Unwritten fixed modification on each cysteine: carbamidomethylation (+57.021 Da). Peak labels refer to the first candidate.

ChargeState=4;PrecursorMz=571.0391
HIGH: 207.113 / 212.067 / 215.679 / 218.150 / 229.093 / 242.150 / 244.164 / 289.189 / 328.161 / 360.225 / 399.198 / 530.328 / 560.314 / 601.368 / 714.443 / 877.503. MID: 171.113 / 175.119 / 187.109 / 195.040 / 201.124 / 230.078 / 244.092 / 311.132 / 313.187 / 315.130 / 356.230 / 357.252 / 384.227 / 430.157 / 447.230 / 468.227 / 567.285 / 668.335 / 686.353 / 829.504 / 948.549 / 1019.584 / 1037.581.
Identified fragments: int. VA = 171.113, int. SV = 187.109, y2-NH3 = 201.124, b2-NH3 = 212.067, y2 = 218.150, b2 = 229.093, int. DN = 230.078, int. LAG = 242.150, int. NE = 244.092, y3 = 289.189, b3-NH3 = 311.132, int. AGIA = 313.187, int. NEA = 315.130, b3 = 328.161, y4 = 360.225, b4 = 399.198, int. ADNE = 430.157, b5-H2O = 468.227, y6 = 530.328, b6-H2O = 567.285, y7 = 601.368, b7-H2O = 668.335, b7 = 686.353, y8 = 714.443, y9 = 877.503, y10 = 948.549, y11 = 1019.584
Candidates:
  NNVASVTFADNEAAYLAGIAAAK (prob. 99%)
Calculated monoisotopic mass: 2280.1386 Da | Intensity explained: 73% | Cleavages seen: 13 of 22 | Protein: BMP family protein (lpp, Q4U3W7) | Residues: 135-157 | Order not fixed by the main ion series: S5-T7, F8-E12, G18-I19, A22-K23

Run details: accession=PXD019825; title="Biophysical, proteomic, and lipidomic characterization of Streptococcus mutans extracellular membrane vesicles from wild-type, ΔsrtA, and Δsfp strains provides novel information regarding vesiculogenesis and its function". Source species: Streptococcus mutans serotype C. Recorded for this sample: material: cytoplasmic membrane; medium: Terleckyj defined medium; genotype: srtA deletion. The protease here was trypsin. Run on Q Exactive HF.